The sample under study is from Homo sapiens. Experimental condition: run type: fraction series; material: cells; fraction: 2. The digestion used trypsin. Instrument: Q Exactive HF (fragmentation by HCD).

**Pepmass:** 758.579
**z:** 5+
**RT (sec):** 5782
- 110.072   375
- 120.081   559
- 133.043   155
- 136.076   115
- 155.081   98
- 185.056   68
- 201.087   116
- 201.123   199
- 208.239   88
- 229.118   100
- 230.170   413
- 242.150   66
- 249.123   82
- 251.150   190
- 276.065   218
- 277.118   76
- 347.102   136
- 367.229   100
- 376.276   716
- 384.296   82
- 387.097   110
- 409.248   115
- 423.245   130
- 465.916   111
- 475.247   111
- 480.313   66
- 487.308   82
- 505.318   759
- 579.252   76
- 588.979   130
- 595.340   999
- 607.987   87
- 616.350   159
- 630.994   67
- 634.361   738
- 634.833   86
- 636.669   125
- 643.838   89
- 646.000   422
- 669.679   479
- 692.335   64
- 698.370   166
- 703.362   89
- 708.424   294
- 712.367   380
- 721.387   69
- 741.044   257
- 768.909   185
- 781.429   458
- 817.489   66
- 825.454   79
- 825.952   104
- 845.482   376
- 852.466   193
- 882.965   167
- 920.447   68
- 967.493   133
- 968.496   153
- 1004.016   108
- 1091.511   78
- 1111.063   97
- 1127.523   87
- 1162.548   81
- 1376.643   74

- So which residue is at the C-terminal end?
  That is lysine (K).

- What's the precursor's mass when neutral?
  Using (m/z − 1.00728) × 5, the mass is 3787.859 Da.

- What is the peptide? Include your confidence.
  * [+229.1629]-HIDIHPENTHILDGNAVDLQAEC[+57.0215]DAFEEK[+229.1629] (0.99)

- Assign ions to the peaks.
  595.340: b3
505.318: y2
634.361: y3
376.276: y1
120.081: F immonium
669.679: b16³⁺
781.429: y4
646.000: b15³⁺
230.170: tag ion
712.367: b10²⁺
845.482: b5
110.072: H immonium
708.424: b4
741.044: b18³⁺
276.065: int(C[+57.0215]D)
201.123: int(ID-CO)
852.466: y5
251.150: int(IH)
768.909: b11²⁺
882.965: b13²⁺
616.350: y3-H2O
133.043: C(cam) immonium
968.496: b15²⁺
347.102: int(C[+57.0215]DA)
967.493: y6
588.979: b13³⁺
423.245: b5²⁺
201.087: int(AE)
475.247: b10³⁺
1004.016: b16²⁺
825.952: b12²⁺ 13C
229.118: int(ID)
367.229: b1
1111.063: b18²⁺
703.362: b10-H2O²⁺
643.838: b9²⁺
607.987: b14³⁺
1127.523: y7
634.833: b9-H2O²⁺
487.308: y2-H2O
249.123: int(FE-CO)
825.454: b12²⁺
579.252: int(PENTH)
277.118: int(FE)
480.313: b2
817.489: a5
242.150: int(LQ)
692.335: int(PENTHI)

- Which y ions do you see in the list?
  y1, y2, y3, y4, y5, y6 and y7.

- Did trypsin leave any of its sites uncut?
  Zero missed sites.